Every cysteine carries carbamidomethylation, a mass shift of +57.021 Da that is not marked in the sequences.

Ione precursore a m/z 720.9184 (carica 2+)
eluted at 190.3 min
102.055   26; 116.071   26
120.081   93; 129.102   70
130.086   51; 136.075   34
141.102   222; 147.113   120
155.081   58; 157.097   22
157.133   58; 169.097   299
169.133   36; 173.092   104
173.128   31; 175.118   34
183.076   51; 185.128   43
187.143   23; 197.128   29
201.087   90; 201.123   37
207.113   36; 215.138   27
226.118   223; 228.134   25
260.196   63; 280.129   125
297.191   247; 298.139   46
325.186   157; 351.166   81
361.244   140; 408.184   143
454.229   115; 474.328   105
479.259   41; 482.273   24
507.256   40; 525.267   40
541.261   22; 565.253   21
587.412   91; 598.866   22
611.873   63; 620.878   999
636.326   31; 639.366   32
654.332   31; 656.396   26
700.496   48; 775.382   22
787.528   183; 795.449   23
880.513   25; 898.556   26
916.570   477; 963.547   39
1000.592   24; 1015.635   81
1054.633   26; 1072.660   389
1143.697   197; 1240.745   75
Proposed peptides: {"EAPAGVESILLTIK": "confident, 99%"}
Modifications: none
Chemical formula: C65H113N15O21
Theoretical neutral mass: 1439.8235 Da
Precursor mass error: -0.9 ppm
Share of listed intensity explained: 83%
Source protein: Mucin-2 (MUC2, Q02817)
Location: 86-99
Taxon: Homo sapiens
Interpreted peaks: {"a1": 102.055, "y1-H2O": 129.102, "y1-NH3": 130.086, "AP-CO internal": 141.102, "y1": 147.113, "GV internal": 157.097, "AP internal": 169.097, "a2": 173.092, "SI-CO internal": 173.128, "b2-H2O": 183.076, "LT-CO internal": 187.143, "LT-H2O internal": 197.128, "b2": 201.087, "SI internal": 201.123, "LT internal": 215.138, "PAG internal": 226.118, "AGV internal": 228.134, "y2": 260.196, "b3-H2O": 280.129, "b3": 298.139, "PAGV internal": 325.186, "b4-H2O": 351.166, "y3": 361.244, "b5-H2O": 408.184, "PAGVE internal": 454.229, "y4": 474.328, "b6-H2O": 507.256, "b6": 525.267, "PAGVES internal": 541.261, "y5": 587.412, "y12-H2O^2": 611.873, "y12^2": 620.878, "y13^2": 656.396, "y6": 700.496, "y7": 787.528, "y8-H2O": 898.556, "y8": 916.570, "y9": 1015.635, "y10": 1072.660, "y11": 1143.697, "y12": 1240.745}

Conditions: The sample comes from Homo sapiens. Recorded for this sample: material: colorectal tissue, microdissected cells (FFPE); clinical group: normal mucosa. Frag. method: HCD.